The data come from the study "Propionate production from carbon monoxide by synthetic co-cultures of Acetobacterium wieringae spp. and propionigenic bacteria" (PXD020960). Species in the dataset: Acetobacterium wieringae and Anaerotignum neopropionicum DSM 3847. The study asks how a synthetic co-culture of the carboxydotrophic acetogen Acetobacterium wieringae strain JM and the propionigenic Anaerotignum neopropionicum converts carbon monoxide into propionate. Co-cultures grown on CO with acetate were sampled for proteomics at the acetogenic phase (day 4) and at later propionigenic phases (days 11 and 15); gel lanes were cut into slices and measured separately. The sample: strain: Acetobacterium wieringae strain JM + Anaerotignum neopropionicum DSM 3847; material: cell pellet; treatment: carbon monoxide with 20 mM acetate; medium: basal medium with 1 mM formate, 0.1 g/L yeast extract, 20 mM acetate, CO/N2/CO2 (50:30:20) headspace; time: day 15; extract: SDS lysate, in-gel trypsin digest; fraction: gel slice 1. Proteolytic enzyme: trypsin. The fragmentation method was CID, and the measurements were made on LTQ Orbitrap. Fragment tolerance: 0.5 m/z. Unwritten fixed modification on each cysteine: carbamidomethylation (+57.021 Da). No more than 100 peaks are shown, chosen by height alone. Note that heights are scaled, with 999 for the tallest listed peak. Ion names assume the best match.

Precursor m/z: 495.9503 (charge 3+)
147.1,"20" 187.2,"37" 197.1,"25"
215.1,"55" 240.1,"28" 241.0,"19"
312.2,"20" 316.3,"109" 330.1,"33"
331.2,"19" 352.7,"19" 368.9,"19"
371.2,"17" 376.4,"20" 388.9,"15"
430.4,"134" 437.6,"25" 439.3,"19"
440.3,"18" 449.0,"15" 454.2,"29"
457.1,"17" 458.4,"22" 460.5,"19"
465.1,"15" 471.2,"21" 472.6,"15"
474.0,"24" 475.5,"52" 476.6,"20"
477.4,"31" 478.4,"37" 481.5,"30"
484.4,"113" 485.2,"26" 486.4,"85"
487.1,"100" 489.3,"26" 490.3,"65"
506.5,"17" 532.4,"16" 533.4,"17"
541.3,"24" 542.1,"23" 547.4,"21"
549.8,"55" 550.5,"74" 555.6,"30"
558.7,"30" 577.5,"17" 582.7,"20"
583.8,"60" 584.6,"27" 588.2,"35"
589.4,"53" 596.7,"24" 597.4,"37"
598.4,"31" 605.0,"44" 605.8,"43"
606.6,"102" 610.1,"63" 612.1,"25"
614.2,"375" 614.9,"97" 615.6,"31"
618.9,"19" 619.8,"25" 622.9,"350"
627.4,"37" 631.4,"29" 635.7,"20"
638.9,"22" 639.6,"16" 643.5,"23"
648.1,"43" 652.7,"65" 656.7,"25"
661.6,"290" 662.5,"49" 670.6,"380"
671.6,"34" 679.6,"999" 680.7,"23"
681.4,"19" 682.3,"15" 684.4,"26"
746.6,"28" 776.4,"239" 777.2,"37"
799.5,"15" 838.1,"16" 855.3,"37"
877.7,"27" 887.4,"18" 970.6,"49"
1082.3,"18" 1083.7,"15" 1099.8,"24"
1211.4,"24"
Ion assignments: 147.1: y1, 316.3: y5^2+, 430.4: y7^2+, 606.6: b10^2+, 622.9: y10^2+, 627.4: b5, 631.4: y5, 661.6: b11-H2O^2+, 670.6: b11^2+, 679.6: y11^2+
Interpretation: KLQQEIDRVTQK 99%
Mods: none | Mass error: -1.4 ppm | Matched intensity: 42% | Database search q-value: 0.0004 | From protein: Valine--tRNA ligase (valS, A0ABY6HJ59) | Residues: 830-841 | Taxon: Acetobacterium wieringae | Order not fixed by the main ion series: Q3-E5, I6-D7, R8-T10